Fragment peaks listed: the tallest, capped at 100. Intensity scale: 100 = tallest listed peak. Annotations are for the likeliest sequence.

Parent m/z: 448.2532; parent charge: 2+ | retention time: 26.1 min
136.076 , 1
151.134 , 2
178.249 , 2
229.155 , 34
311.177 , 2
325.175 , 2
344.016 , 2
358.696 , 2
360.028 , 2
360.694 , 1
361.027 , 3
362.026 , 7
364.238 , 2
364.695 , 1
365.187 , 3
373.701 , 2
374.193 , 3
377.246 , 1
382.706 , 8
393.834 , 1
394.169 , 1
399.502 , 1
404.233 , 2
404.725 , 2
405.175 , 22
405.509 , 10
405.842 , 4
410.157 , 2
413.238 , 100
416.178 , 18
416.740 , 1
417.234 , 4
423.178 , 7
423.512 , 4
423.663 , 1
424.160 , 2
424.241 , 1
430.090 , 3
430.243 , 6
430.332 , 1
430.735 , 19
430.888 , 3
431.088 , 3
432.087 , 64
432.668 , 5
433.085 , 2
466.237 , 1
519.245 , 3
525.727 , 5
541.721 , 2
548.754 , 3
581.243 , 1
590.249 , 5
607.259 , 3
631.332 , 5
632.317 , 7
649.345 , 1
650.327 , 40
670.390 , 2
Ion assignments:
mz,ion
229.155,y2 +PL
413.238,y4 +PS
670.390,y6 +RT
382.706,b7^2
365.187,b3-NH3
466.237,b4-NH3
649.345,b6-H2O
650.327,b6-NH3
325.175,b6-H2O^2
373.701,b7-H2O^2
374.193,b7-NH3^2
First choice: QPRTPSPL (fairly confident, 90%)
Modifications: none
Formula: C39H66N12O12
Explained intensity: 44%
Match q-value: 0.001
Source protein: Lymphocyte-specific protein 1 (LSP1, P33241)
Species: Homo sapiens
Order not shown by the fragments: Q1-P2, R3-T4, P5-S6

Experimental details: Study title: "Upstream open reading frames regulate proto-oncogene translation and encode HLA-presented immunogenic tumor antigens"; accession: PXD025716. The sample is from Homo sapiens. Sample conditions: material: CD34-enriched hematopoietic progenitor cells from mobilized blood; clinical group: benign (no hematological malignancy); extract: HLA class I peptides (W6/32 immunoaffinity); method: nano-LC-MS/MS, Orbitrap Fusion Lumos, CID, positive. Sample preparation did not include digestion with a protease. The data were collected using CID fragmentation.